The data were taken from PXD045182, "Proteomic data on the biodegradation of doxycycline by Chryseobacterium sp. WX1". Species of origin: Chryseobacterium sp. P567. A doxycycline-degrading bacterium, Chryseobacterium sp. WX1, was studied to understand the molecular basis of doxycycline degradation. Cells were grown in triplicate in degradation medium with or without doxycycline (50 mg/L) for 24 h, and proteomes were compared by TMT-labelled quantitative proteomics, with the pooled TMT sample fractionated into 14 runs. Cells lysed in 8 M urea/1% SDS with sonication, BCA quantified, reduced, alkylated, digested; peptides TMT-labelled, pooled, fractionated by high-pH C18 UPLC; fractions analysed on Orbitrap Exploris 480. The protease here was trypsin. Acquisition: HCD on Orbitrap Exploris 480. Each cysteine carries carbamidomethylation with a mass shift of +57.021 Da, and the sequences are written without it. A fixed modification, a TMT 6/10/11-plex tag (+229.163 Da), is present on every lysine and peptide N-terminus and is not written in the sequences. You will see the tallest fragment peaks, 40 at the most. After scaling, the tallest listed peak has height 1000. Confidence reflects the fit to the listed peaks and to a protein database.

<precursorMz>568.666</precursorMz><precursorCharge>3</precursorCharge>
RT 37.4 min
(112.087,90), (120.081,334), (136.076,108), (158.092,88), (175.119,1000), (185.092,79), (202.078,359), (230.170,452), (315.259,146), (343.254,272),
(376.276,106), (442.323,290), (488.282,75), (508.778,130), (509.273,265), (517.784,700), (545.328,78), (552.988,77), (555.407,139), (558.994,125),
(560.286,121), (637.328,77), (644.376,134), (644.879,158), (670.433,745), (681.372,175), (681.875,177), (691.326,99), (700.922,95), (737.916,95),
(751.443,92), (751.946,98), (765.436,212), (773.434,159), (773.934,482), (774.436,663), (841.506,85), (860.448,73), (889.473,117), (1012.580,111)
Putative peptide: IVIDQPSIVAIER and a sodium ion in place of a proton (+21.982 Da), position not fixed by the fragments
Match confidence: 90%
Runners-up: none in contention
Fragment matches: y1 175.119, cleaved tag 230.170, b2 442.323, b1 343.254, y12^2+i 681.875, y12^2 681.372, a1 315.259, b3 555.407, y9 1012.580, immonium R-NH3 112.087, y1-NH3 158.092, y4 488.282